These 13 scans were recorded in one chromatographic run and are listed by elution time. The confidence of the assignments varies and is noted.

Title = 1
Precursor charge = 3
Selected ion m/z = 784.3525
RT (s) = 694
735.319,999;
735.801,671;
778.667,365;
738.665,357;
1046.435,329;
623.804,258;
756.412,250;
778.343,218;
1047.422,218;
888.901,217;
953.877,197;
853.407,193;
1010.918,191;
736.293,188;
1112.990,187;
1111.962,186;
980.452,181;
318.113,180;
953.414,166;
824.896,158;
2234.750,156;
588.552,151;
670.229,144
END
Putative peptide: KMADEAGSEADHEGTHSTKRGH
Confidence: 90%
Not ruled out: none in contention
Monoisotopic mass: 2350.0356 Da
Precursor error: +0.0 ppm
Cleavages seen: 8 of 21
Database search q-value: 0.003
Organism: Homo sapiens
Matched peaks: 318.113 internal MAD, 623.804 y11++, 778.343 precursor-H2O+++, 778.667 precursor-NH3+++, 824.896 y15++, 853.407 y16++, 888.901 y17++, 953.414 y18++, 1010.918 y19++, 1046.435 y20++, 1111.962 y21++

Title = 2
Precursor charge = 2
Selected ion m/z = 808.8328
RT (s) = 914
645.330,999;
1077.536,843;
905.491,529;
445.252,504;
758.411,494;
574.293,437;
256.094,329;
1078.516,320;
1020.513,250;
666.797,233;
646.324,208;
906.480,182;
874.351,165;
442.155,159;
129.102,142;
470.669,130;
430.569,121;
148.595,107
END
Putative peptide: unidentified

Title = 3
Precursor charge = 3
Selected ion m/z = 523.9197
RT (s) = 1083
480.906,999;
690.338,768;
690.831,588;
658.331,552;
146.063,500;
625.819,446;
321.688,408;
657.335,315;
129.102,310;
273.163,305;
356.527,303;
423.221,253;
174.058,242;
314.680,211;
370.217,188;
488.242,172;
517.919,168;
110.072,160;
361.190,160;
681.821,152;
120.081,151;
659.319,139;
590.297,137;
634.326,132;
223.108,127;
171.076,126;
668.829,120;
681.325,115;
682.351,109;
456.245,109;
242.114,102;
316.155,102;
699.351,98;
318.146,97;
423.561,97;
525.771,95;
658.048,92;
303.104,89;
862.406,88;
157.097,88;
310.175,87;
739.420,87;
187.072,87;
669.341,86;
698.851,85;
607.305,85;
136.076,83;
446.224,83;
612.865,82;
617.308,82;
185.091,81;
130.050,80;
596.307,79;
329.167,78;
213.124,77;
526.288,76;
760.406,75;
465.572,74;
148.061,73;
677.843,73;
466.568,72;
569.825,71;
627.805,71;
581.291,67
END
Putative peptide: (+42.01)-MEAERGPERRPAE
Confidence: 80%
Not ruled out: none in contention
Matched peaks: 130.050 y1-H2O+, 146.063 a1+, 148.061 y1+, 174.058 b1+, 303.104 b2+, 314.680 y5++, 316.155 y3+, 423.221 y11+++, 423.561 y11+++ isotope, 456.245 y8++, 517.919 precursor-H2O+++, 525.771 y9-NH3++, 590.297 y10-NH3++, 625.819 y11-NH3++, 627.805 b10++, 634.326 y11++, 690.338 y12-NH3++, 690.831 y12-NH3++ isotope, 698.851 y12++, 699.351 y12++ isotope

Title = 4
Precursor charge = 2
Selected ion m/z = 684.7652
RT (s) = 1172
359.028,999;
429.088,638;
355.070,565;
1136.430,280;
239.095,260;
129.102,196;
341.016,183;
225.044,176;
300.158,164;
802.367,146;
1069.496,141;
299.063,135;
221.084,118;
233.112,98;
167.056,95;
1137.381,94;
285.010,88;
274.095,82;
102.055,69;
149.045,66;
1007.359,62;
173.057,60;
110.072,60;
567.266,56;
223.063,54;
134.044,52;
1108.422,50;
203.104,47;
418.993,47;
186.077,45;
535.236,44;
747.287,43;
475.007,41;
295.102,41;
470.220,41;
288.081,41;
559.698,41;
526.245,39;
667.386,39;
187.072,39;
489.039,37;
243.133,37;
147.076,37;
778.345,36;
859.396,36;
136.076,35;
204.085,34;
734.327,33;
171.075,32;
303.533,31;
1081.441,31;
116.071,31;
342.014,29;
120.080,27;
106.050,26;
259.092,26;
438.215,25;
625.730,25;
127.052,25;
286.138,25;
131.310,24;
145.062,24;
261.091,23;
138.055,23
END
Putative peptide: GDDDTSRMEEVD
Confidence: 90%
Not ruled out: none in contention
Monoisotopic mass: 1367.5147 Da
Precursor error: +0.8 ppm
Cleavages seen: 7 of 11
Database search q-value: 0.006
Organism: Homo sapiens
Matched peaks: 102.055 Imm-E, 134.044 y1+, 145.062 a2+, 173.057 b2+, 233.112 y2+, 288.081 b3+, 559.698 b10-H2O++, 747.287 b7+, 778.345 y6+, 1007.359 b9+, 1081.441 y9+

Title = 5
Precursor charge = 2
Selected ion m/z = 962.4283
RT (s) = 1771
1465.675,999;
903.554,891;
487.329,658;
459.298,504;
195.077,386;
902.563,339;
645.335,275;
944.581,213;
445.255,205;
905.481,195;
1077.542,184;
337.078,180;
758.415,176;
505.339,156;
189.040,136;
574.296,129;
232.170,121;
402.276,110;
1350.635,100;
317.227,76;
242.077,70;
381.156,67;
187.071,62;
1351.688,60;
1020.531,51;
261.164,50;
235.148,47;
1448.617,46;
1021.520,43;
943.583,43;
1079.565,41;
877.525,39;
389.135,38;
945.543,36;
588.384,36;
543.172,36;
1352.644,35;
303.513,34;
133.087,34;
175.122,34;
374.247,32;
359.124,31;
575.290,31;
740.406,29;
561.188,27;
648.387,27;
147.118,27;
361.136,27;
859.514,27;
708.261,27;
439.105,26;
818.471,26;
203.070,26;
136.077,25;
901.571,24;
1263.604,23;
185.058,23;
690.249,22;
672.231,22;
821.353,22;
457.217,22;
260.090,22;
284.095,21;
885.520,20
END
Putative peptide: unidentified

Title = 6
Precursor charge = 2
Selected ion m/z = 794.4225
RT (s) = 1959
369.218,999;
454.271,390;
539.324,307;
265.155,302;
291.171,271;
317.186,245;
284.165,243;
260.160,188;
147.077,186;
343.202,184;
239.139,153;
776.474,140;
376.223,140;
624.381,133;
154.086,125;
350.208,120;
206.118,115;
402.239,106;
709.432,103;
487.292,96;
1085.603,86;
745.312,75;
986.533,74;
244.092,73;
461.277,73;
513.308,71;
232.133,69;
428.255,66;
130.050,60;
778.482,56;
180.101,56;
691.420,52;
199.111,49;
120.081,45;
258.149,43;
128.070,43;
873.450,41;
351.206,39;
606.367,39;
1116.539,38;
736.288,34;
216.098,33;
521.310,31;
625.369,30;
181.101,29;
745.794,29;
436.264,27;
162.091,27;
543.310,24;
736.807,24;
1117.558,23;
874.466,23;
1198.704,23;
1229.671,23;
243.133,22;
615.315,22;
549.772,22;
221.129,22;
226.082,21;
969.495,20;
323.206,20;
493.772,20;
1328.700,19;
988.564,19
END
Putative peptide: NEPPKQSTSFLVLQ
Confidence: 90%
Not ruled out: none in contention
Monoisotopic mass: 1586.8304 Da
Precursor error: +0.0 ppm
Cleavages seen: 6 of 13
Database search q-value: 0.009
Organism: Homo sapiens
Matched peaks: 120.081 Imm-F, 130.050 y1-NH3+, 147.077 y1+, 216.098 a2+, 226.082 b2-H2O+, 243.133 y2-NH3+, 244.092 b2+, 260.160 y2+, 549.772 b10-H2O++, 615.315 b11++, 969.495 b9+, 1116.539 b10+, 1117.558 b10+ isotope, 1229.671 y11-H2O+, 1328.700 b12+

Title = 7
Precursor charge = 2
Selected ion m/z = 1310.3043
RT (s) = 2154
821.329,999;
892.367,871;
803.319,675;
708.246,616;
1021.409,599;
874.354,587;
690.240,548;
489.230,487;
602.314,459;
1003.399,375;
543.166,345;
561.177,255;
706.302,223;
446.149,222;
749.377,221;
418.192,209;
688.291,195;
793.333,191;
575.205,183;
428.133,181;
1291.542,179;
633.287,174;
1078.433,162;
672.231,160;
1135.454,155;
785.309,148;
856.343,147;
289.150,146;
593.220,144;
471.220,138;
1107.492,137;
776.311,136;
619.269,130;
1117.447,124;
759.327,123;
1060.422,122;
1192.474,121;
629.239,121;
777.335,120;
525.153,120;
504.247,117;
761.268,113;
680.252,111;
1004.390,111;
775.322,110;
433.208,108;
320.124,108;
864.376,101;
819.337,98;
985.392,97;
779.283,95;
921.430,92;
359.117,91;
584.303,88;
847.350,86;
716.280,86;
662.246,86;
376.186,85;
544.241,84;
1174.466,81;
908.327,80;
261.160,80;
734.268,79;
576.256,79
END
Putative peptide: none found

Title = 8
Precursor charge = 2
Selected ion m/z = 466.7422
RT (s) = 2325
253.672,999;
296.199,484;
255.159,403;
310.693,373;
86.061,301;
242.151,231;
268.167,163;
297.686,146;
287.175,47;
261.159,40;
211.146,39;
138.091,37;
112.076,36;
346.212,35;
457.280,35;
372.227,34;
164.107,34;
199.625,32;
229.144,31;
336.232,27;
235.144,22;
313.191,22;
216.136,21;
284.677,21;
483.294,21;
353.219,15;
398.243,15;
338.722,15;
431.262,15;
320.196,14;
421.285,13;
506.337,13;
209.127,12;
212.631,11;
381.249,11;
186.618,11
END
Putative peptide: unknown

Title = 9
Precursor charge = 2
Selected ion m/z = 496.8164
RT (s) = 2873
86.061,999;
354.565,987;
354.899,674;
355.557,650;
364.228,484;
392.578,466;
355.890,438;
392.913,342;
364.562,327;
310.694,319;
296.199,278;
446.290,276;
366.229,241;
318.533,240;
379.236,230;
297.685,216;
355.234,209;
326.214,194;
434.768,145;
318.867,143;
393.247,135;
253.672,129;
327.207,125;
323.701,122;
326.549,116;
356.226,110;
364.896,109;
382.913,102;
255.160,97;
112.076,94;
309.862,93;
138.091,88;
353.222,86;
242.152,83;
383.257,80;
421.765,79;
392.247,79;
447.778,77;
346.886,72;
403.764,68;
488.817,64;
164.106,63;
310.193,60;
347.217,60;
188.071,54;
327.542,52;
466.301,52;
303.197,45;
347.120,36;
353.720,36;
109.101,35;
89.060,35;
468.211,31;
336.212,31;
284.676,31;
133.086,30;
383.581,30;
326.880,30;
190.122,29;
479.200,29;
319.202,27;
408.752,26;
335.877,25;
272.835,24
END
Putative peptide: no reliable match

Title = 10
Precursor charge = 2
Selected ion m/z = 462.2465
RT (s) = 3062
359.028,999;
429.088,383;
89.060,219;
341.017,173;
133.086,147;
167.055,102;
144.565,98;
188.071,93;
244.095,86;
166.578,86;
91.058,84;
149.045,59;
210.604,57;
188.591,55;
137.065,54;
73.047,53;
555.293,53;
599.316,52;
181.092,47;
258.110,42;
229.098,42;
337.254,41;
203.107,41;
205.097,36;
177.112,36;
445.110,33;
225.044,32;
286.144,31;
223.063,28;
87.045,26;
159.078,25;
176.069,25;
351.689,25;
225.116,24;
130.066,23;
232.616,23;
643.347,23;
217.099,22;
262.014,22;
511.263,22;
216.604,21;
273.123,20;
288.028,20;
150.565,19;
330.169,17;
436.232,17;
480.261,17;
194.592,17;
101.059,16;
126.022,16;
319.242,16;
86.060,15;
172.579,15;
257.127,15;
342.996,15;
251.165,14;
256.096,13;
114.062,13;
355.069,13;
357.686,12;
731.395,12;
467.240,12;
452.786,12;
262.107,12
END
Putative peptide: none found

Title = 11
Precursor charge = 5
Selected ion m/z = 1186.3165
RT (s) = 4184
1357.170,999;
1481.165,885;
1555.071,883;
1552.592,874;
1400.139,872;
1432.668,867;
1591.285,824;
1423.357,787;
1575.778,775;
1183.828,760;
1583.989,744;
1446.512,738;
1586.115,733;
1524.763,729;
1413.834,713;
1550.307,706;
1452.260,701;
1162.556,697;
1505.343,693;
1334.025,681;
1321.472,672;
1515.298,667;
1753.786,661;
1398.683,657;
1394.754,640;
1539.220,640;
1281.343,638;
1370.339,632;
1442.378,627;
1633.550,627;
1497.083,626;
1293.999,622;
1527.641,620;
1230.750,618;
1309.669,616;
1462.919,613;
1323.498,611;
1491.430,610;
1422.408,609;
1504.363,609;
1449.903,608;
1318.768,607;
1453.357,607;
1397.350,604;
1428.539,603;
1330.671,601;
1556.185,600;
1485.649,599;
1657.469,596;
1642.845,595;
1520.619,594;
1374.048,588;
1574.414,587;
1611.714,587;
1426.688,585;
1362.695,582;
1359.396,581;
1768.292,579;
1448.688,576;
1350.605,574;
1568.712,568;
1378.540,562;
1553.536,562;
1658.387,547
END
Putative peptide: no confident match

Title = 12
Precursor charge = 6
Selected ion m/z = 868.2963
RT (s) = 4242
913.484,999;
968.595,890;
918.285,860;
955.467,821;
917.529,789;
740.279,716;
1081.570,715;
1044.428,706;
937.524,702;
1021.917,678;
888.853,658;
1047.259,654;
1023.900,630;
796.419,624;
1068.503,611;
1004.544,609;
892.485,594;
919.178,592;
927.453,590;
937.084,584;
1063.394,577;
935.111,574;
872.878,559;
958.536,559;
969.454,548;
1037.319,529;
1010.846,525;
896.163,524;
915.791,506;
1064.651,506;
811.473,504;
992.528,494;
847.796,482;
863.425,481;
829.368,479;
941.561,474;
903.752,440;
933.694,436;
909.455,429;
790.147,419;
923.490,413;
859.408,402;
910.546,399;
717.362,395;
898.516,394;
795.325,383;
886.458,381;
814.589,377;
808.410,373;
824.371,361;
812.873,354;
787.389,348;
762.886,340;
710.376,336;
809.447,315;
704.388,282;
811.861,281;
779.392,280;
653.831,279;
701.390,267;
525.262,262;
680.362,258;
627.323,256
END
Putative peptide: none found

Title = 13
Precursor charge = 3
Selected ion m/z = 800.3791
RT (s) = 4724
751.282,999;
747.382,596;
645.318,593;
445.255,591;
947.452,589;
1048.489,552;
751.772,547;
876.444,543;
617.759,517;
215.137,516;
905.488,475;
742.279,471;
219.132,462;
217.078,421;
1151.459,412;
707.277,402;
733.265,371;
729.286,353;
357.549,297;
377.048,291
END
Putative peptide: SEETKENEGFTVTAEGKGQGTLS
Confidence: 90%
Not ruled out: none in contention
Monoisotopic mass: 2398.1136 Da
Precursor error: +0.8 ppm
Cleavages seen: 7 of 22
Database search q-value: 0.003
Organism: Homo sapiens
Matched peaks: 215.137 internal TL, 217.078 b2+, 219.132 y2+, 617.759 b11-H2O++, 747.382 y8+, 876.444 y9+, 947.452 y10+, 1048.489 y11+, 1151.459 b10+

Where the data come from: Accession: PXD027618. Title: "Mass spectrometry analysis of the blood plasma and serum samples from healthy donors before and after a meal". The sample was obtained from Homo sapiens. Sample details: material: blood serum; clinical group: healthy; extract: endogenous peptides (below 10 kDa ultrafiltrate, C18 desalted). Protease digestion: not performed. Measurements were performed with Q Exactive HF as the instrument.